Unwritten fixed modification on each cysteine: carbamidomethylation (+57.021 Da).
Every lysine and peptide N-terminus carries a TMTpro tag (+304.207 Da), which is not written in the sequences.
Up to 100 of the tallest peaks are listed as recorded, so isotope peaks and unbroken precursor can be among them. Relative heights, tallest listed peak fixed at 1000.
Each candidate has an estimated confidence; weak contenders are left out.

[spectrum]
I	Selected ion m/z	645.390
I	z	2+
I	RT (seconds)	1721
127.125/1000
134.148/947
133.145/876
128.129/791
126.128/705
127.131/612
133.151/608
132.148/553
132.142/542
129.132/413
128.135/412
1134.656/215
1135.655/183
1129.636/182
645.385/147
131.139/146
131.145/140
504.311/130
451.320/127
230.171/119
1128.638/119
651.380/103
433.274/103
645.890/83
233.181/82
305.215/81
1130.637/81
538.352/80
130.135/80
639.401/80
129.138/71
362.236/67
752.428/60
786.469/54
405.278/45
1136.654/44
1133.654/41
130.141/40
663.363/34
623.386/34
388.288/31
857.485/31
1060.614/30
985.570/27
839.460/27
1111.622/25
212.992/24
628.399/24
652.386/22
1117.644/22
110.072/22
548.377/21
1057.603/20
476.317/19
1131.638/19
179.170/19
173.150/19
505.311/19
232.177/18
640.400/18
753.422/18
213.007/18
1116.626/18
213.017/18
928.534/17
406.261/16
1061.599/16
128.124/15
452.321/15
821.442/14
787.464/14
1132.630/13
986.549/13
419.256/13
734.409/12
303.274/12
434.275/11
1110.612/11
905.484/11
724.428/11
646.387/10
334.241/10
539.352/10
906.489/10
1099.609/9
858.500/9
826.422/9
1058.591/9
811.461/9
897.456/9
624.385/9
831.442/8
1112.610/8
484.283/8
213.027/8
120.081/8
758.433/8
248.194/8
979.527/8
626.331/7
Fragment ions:
immonium F 120.08
reporter ion 126.13
reporter ion 127.13
reporter ion 127.13
reporter ion 128.12
reporter ion 128.13
reporter ion 128.14
reporter ion 129.13
reporter ion 129.14
reporter ion 130.14
reporter ion 130.14
reporter ion 131.14
reporter ion 131.15
reporter ion 132.14
reporter ion 132.15
reporter ion 133.15
reporter ion 133.15
reporter ion 134.15
intact tag 305.22
a(1)+ 334.24
b(1)+ 362.24
a(2)+ 405.28
b(2)+ 433.27
b(2)+ 13C 434.28
y(1)+ 451.32
y(1)+ 13C 452.32
a(3)+ 476.32
b(3)+ 504.31
b(3)+ 13C 505.31
y(2)+ 538.35
y(2)+ 13C 539.35
a(4)+ 623.39
a(4)+ 13C 624.39
y(3)+ 639.40
y(3)+ 13C 640.40
b(4)+ 651.38
b(4)+ 13C 652.39
a(5)+ 724.43
b(5)+ 752.43
y(4)+ 786.47
a(6)+ 811.46
b(6)-H2O+ 821.44
b(6)+ 839.46
What it could be:
* GAAFTSK [very high, 99%]
Modifications: only the fixed ones | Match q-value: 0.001 | Measured neutral mass: 1288.765 Da | Residues the ladder does not order: none

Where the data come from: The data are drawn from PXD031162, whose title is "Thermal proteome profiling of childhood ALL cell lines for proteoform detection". The sample is from Homo sapiens. Conditions of this sample: material: cells; health: childhood B cell precursor acute lymphoblastic leukemia; extract: soluble protein after heat treatment; fraction: 57. The protease here was trypsin. The measurements used Q Exactive HF as the mass spectrometer and HCD for fragmentation.